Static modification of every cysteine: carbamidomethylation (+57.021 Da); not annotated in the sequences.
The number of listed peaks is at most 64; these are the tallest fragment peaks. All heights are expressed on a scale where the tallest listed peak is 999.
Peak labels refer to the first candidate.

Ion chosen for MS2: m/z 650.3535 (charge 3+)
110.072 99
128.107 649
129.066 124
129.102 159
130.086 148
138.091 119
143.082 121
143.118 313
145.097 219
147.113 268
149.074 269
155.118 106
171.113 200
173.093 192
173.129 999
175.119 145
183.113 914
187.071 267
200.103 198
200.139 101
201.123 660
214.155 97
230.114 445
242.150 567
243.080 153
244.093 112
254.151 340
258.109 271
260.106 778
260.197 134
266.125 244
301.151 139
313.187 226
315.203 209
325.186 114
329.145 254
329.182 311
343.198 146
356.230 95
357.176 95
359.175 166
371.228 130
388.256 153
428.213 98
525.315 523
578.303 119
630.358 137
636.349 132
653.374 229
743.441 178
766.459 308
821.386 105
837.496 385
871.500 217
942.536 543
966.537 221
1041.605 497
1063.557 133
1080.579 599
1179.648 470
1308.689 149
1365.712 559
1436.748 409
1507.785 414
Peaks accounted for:
- 147.113: y1 +K
- 260.197: y2 +I
- 388.256: y3 +Q
- 525.315: y4 +H
- 653.374: y5 +Q
- 766.459: y6 +L
- 837.496: y7 +A
- 966.537: y8 +E
- 1080.579: y9 +N
- 1179.648: y10 +V
- 1308.689: y11 +E
- 1365.712: y12 +G
- 1436.748: y13 +A
- 1507.785: y14 +A
- 201.123: b2 +VT
- 329.182: b4 +AG
- 129.102: y1-H2O
- 130.086: y1-NH3
- 371.228: y3-NH3
- 636.349: y5-NH3
- 1063.557: y9-NH3
- 183.113: b2-H2O
- 254.151: b3-H2O
- 173.129: a2
- 129.066: int AG
- 143.082: int AA
- 143.118: int GI-CO
- 145.097: int TA-CO
- 171.113: int GI
- 173.093: int TA
- 187.071: int GE
- 200.103: int AAG
- 214.155: int LQ-CO
- 230.114: int TAG
- 242.150: int LQ
- 244.093: int NE
- 258.109: int AGE
- 266.125: int QH
- 313.187: int ALQ
- 329.145: int AAGE
- 343.198: int TAGI
- 357.176: int AGEV
- 428.213: int NEAL
- 110.072: imm. H
Candidate sequences:
  VTAGIAAGEVNEALQHQIK (confidence 0.99)
PTMs: none; Mass error: +0.5 ppm; Matched intensity: 73%; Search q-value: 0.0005; Order not fixed by the main ion series: V1-T2, A3-G4

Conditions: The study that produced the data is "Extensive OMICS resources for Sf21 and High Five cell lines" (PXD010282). The study covers Spodoptera frugiperda and Trichoplusia ni. Sample details: strain: Sf21; material: cells; extract: tryptic peptides, high pH reversed-phase prefractionated; method: MaxQuant Andromeda peak list, HCD FTMS. The sample was digested using trypsin. Fragments with a clear isotope pattern were recalculated as singly charged ions.